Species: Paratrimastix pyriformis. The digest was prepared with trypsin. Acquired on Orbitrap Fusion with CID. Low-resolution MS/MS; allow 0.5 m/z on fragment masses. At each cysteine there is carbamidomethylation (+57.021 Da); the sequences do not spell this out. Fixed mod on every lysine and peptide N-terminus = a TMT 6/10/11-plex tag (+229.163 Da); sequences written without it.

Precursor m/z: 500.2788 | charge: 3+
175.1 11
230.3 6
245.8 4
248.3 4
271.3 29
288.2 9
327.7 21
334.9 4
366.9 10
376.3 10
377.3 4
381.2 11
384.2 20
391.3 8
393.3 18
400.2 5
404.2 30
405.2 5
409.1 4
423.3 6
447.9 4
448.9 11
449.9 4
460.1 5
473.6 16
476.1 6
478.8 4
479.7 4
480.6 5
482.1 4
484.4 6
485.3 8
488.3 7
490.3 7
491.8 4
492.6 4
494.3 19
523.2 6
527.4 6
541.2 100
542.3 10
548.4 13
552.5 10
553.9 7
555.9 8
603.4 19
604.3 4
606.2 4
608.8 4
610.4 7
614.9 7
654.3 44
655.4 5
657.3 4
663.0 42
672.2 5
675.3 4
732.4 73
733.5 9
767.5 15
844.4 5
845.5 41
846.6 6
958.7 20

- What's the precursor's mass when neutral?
  By the relation M = (m/z − 1.00728) × 3, M is 1497.815 Da.

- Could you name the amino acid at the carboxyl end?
  Arginine, written R.

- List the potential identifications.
  YPIEILHNDR 99%

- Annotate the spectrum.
  175.1 is y1 | 271.3 is y4²⁺ | 327.7 is y5²⁺ | 366.9 is b4²⁺ | 384.2 is y6²⁺ | 393.3 is b1 | 404.2 is y3 | 405.2 is y3+i | 423.3 is b5²⁺ | 448.9 is y7²⁺ | 490.3 is b2 | 494.3 is precursor-H2O³⁺ | 523.2 is y4-H2O | 541.2 is y4 | 542.3 is y4+i | 548.4 is b7²⁺ | 553.9 is y9²⁺ | 603.4 is b3 | 604.3 is b3+i | 654.3 is y5 | 655.4 is y5+i | 663.0 is b9²⁺ | 732.4 is b4 | 733.5 is b4+i | 767.5 is y6 | 845.5 is b5 | 846.6 is b5+i | 958.7 is b6

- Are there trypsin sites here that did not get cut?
  Missed sites: 0.

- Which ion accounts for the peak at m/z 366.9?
  The peak at m/z 366.9 is the ion b4²⁺, which here means the first 4 residues (YPIE), charge 2+.